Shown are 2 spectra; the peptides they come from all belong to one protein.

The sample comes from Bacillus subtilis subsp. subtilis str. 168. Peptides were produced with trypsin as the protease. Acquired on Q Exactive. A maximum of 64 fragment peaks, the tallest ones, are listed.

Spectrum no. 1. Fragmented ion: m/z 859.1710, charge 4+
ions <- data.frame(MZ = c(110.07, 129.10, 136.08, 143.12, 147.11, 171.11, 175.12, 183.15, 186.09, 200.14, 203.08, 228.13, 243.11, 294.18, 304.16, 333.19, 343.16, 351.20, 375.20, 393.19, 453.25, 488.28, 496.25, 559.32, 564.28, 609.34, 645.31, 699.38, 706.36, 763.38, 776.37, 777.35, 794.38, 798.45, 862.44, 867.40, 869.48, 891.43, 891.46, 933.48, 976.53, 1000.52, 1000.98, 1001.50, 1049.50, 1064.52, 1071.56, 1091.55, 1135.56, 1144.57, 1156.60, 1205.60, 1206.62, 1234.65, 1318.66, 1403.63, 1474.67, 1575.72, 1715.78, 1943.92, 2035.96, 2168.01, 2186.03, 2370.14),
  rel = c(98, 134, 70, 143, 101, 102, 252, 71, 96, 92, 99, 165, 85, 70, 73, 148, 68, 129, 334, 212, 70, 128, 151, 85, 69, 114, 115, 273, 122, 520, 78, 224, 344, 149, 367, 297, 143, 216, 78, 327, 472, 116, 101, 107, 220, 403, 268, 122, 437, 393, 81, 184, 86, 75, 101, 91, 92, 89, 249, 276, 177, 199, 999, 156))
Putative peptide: TPGHPEFGHTAGVDATTGPLGQGIAMAVGM[Oxidation]AIAER
Assignment confidence: confident, 99%
Labelled peaks: imm(H) (110.07), a2 (171.11), y1 (175.12), internal-GQ (186.09), internal-AM (203.08), a3 (228.13), internal-GQG (243.11), y2 (304.16), internal-AGVD (343.16), y3 (375.20), b4 (393.19), internal-PLGQG (453.25), y4 (488.28), y5 (559.32), y7-CH4SO (699.38), y6 (706.36), y7 (763.38), y8-CH4SO (798.45), y8 (862.44), b18 2+ (867.40), y9-CH4SO (869.48), y9 (933.48), y10-CH4SO (1000.52), b21 2+ (1000.98), y10 (1064.52), y11-CH4SO (1071.56), y11 (1135.56), b14 (1403.63), b15 (1474.67), b16 (1575.72), b18-H2O (1715.78), b20 (1943.92), b23-H2O (2168.01), b23 (2186.03), b25 (2370.14)

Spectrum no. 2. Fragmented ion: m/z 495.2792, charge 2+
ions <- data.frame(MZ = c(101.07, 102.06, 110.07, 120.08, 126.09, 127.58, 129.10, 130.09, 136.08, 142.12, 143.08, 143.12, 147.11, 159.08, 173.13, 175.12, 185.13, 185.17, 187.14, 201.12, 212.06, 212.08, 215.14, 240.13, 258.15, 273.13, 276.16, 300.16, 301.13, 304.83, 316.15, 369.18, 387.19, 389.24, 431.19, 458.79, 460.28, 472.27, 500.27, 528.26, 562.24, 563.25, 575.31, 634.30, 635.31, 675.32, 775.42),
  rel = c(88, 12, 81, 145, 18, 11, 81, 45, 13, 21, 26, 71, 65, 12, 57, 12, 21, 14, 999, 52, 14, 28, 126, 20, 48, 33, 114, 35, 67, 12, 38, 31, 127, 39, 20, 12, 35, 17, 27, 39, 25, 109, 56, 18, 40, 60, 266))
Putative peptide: TLSIDAIEK
Assignment confidence: confident, 99%
Labelled peaks: imm(E) (102.06), y1-H2O (129.10), y1-NH3 (130.09), y1 (147.11), internal-LS-CO (173.13), internal-AI (185.13), a2 (187.14), internal-LS (201.12), b2 (215.14), y2-H2O (258.15), y2 (276.16), internal-IDA (300.16), internal-SID (316.15), internal-SIDA (387.19), y3 (389.24), y4 (460.28), y5 (575.31), y7 (775.42)

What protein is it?
Transketolase (tkt, P45694).

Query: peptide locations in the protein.
TLSIDAIEK (14-22), TPGHPEFGHTAGVDATTGPLGQGIAMAVGMAIAER (98-132).

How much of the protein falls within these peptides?
The covered part amounts to 44 of 667 residues (7%).